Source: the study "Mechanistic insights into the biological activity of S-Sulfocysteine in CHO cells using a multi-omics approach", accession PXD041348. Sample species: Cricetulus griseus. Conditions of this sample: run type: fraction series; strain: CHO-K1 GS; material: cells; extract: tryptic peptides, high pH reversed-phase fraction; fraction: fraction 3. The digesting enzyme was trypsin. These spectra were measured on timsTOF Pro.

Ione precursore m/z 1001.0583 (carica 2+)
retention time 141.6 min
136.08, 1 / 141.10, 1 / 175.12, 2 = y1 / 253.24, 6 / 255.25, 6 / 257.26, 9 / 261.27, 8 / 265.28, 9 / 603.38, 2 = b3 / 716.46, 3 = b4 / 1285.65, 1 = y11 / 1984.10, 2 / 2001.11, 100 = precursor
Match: (tmtpro)-QGIIPAGLTENELWR 60%
Observed mass: 2000.102 Da